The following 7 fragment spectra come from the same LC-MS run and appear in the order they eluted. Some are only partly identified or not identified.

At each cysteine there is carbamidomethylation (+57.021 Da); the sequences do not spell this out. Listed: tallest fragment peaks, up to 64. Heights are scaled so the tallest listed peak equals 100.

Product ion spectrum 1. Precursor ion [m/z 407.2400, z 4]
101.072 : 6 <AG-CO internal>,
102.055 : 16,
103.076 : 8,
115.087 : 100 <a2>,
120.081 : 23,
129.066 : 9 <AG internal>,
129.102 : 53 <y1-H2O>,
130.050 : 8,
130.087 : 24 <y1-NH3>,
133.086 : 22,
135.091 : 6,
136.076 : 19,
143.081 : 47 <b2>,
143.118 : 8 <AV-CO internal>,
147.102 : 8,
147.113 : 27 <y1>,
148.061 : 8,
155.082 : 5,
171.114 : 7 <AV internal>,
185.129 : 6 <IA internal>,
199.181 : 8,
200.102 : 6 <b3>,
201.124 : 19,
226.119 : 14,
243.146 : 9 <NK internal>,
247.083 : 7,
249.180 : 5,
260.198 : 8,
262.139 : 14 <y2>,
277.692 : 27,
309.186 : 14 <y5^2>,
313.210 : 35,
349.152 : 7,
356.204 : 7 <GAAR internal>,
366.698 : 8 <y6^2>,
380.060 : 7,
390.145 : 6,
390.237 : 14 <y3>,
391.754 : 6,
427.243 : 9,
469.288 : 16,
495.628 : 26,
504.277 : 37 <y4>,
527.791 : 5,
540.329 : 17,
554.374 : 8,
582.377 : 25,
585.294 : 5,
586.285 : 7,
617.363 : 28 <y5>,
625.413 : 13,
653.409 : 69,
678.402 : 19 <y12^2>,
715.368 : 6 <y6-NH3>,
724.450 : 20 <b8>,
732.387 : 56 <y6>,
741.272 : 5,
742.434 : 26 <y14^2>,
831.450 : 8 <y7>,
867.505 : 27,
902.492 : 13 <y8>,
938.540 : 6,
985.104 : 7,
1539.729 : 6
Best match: AAGAARIIAVDINKDK
Certainty: firm, 99%
Chemical formula: C70H124N22O22 | Order not shown by the fragments: A5-I8

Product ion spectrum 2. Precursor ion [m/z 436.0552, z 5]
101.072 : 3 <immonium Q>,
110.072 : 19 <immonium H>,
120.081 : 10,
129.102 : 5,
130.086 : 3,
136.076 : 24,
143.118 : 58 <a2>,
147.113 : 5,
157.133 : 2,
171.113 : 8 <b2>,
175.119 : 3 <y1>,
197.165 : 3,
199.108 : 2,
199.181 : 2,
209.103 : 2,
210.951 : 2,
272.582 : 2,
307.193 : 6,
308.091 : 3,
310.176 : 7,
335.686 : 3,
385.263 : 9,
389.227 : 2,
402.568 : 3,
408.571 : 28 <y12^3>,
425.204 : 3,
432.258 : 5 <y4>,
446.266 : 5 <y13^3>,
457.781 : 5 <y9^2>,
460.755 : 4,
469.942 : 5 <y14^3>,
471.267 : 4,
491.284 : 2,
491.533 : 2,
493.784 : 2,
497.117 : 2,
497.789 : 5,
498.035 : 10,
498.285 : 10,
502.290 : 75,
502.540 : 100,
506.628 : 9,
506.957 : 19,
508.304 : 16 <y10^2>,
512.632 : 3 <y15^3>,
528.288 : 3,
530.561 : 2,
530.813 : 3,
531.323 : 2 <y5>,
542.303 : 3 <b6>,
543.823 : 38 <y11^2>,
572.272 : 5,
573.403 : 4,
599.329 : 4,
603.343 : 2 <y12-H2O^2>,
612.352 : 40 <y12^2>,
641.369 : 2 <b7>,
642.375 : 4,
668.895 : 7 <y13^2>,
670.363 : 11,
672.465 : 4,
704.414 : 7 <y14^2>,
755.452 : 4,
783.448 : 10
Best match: GIGRGTVQALHATGARVVAVSR
Certainty: firm, 99%
Chemical formula: C92H162N34O27 | From protein: L-xylulose reductase (DCXR, Q7Z4W1) | Order not shown by the fragments: G1-I2, G3-T6, G14-V17, A19-S21

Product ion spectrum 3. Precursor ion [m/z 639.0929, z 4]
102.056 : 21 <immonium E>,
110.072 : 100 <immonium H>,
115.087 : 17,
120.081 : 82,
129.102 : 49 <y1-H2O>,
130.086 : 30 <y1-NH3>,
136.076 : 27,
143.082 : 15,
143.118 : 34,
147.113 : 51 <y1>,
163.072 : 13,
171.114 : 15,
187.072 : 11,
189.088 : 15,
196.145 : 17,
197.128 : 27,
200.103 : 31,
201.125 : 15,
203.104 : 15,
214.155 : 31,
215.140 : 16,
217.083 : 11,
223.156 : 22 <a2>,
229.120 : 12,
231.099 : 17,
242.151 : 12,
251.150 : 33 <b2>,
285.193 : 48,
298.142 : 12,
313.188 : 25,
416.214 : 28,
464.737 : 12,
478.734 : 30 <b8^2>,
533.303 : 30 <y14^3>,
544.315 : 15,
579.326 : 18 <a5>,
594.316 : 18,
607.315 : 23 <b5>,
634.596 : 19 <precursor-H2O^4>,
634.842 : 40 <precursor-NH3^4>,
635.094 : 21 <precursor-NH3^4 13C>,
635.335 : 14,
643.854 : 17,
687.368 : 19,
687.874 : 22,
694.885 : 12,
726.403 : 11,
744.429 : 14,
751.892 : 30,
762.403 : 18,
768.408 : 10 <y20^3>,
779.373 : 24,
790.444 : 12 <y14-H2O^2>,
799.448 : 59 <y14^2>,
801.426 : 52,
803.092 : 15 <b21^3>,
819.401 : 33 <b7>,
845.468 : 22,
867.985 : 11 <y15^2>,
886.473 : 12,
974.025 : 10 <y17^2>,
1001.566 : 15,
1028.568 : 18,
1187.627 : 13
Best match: HLEINPDHPIVETLRQKAEADK
Certainty: tentative, 60%
Next best: something else, tentative, 40%

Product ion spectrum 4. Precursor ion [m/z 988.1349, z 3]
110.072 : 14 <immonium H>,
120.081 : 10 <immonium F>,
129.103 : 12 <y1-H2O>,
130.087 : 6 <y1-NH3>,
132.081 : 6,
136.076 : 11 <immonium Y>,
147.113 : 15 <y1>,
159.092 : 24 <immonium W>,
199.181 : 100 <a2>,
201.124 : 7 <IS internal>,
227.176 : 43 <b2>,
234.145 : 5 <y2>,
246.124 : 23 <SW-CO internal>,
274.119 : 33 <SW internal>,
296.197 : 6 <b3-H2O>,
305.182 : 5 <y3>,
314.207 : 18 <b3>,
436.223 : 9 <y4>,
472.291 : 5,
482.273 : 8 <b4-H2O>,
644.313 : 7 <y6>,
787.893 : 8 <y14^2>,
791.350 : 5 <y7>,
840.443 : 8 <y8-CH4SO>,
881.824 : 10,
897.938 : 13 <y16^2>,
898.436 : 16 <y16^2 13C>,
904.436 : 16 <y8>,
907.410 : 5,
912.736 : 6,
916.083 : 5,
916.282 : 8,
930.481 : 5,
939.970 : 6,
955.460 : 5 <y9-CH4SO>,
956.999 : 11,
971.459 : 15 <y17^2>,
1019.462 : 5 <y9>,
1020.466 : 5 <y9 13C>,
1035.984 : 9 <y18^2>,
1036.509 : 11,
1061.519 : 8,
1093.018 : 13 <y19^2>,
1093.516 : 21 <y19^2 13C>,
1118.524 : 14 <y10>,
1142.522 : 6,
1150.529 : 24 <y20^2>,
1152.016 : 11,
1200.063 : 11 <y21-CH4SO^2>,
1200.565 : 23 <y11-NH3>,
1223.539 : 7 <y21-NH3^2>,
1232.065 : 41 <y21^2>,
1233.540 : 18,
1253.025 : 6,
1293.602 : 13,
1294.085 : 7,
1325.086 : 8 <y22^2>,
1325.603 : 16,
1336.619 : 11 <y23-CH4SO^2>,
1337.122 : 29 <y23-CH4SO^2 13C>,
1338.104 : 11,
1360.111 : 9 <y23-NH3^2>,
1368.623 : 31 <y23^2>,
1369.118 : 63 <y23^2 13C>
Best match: LISWYDNEFGYSNRVVDLM[Oxidation]AHMASK
Certainty: firm, 98%
Chemical formula: C132H196N34O40S2 | From protein: Glyceraldehyde-3-phosphate dehydrogenase (GAPDH, P04406) | Order not shown by the fragments: G10-Y11, S12-V15, A20-H21

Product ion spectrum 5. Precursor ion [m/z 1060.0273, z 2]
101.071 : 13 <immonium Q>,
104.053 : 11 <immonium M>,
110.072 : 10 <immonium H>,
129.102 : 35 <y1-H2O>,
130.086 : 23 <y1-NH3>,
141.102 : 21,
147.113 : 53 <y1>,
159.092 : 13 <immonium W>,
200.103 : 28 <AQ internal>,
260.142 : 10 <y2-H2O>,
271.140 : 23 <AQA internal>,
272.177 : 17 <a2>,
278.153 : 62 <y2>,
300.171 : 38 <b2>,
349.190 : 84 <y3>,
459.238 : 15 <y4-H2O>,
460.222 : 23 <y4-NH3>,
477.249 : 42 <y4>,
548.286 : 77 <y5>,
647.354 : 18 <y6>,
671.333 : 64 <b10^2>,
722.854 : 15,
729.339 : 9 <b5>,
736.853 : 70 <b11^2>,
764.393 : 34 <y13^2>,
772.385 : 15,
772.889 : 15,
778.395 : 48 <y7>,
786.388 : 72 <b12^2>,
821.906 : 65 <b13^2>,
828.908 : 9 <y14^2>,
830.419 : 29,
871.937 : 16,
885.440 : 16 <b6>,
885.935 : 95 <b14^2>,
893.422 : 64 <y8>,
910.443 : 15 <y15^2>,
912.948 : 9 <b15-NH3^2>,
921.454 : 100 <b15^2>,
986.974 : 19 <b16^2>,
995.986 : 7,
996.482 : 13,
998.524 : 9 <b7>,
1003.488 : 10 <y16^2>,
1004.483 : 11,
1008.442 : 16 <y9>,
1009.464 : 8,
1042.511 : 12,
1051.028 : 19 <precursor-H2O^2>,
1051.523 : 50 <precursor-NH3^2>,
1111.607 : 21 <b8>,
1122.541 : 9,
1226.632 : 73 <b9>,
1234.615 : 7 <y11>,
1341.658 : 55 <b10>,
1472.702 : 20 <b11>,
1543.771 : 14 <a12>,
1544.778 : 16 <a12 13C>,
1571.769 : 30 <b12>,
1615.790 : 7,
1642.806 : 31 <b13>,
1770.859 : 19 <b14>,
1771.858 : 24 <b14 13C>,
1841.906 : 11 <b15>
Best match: IWYEHRLIDDMVAQAMK
Certainty: firm, 99%
Chemical formula: C95H147N25O26S2 | From protein: Isocitrate dehydrogenase [NADP] cytoplasmic (IDH1, O75874) | Order not shown by the fragments: none

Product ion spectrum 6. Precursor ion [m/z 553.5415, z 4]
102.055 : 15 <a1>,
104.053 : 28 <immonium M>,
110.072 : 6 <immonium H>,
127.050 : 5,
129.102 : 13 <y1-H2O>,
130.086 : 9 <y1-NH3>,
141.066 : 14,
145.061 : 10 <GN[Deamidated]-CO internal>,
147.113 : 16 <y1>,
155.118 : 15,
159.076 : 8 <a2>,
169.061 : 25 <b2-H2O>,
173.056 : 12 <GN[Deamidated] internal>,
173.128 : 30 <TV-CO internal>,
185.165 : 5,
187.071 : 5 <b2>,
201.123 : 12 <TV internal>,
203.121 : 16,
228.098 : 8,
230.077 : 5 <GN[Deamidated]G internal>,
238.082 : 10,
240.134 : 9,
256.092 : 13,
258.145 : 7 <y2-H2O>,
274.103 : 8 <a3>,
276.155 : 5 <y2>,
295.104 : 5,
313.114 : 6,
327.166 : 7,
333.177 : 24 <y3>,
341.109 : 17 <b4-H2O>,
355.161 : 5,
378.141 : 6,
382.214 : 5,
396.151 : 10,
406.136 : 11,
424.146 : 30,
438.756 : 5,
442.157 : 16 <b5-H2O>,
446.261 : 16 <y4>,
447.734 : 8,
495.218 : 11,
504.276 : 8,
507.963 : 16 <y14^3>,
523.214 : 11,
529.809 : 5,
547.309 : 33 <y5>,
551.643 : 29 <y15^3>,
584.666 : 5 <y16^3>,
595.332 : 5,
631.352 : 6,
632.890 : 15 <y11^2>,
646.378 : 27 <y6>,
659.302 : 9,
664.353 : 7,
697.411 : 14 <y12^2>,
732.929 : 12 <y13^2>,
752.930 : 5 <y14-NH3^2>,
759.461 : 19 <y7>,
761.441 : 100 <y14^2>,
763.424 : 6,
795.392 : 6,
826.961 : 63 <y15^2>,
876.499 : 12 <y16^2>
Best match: EGN[Deamidated]GTVMGAEIRHVLVTLGEK
Certainty: firm, 99%
Chemical formula: C94H159N27O32S | From protein: Myosin light polypeptide 6 (MYL6, P60660) | Order not shown by the fragments: E1-G2, N3-T5, I11-V14

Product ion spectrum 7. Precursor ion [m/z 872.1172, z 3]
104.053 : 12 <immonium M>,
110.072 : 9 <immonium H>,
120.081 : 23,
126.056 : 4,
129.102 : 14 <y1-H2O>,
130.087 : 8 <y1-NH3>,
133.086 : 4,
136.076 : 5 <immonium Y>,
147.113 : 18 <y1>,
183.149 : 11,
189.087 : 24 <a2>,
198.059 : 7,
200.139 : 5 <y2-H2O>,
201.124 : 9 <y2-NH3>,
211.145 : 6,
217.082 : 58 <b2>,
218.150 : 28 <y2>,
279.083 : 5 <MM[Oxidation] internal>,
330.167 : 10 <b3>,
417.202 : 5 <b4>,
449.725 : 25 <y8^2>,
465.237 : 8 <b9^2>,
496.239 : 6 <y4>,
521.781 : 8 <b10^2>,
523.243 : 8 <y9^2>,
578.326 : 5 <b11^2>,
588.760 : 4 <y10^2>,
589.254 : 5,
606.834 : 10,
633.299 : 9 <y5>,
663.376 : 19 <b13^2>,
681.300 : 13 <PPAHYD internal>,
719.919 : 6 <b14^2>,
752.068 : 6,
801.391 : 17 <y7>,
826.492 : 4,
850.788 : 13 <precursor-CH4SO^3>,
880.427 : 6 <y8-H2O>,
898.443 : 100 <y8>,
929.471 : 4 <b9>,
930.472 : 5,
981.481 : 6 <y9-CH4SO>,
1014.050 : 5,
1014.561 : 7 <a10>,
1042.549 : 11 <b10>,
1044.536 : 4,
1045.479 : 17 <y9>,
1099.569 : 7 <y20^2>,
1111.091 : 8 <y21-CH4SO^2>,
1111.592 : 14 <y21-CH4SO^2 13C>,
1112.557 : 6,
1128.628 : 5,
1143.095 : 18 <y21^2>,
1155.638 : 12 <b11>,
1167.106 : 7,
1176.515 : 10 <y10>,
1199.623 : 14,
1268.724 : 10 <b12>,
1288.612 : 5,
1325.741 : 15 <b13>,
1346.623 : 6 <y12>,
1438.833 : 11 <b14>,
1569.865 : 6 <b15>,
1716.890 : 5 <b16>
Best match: SEISGDLARLILGLMM[Oxidation]PPAHYDAK
Certainty: firm, 99%
Chemical formula: C115H188N30O35S2 | From protein: Annexin A6 (ANXA6, P08133) | Order not shown by the fragments: S1-E2, G5-R9, P18-A19, Y21-D22

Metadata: The specimen is from Homo sapiens. Recorded for this sample: method: Q Exactive, LC-MS/MS. The peptides result from digestion with trypsin. Fragmentation by HCD.